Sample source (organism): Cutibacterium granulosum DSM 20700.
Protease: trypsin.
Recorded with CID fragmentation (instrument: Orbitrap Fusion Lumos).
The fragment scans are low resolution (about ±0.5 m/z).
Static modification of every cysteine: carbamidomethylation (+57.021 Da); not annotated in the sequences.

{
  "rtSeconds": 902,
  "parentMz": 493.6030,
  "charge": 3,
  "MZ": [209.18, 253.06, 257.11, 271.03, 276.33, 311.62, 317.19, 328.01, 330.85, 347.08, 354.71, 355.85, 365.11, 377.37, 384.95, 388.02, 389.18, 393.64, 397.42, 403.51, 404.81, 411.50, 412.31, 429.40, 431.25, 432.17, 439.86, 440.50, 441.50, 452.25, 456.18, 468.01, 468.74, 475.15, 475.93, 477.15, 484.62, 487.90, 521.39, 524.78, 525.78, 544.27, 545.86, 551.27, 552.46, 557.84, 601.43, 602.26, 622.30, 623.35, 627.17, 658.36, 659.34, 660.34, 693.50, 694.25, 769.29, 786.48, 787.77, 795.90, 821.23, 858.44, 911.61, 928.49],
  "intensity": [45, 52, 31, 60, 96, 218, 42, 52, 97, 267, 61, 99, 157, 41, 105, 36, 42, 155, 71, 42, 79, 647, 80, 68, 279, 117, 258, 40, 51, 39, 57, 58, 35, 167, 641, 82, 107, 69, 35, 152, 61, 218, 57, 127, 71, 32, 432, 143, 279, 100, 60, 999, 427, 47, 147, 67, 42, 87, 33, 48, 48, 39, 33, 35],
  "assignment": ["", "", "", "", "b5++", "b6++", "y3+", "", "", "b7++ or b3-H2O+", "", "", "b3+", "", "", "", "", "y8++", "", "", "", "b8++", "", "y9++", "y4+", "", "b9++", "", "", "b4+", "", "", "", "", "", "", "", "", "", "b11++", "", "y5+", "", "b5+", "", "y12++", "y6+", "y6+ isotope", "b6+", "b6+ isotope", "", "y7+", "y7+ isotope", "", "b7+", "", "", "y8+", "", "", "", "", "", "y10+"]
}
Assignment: RAHSVAAQGGINAAR
Probability: 99%
Modifications: none
Elemental formula: C60H103N25O19
Mass error: +0.7 ppm
Intensity explained: 64%
Backbone bonds with an ion: 10 of 14
Source protein: Succinate dehydrogenase (sdhA, A0A9X5LTU8)
Position in protein: 83-97
Protein's organism: Cutibacterium granulosum
Precursor neutral mass: 1477.787 Da
Stretches of unproven order: R1-H3, A13-R15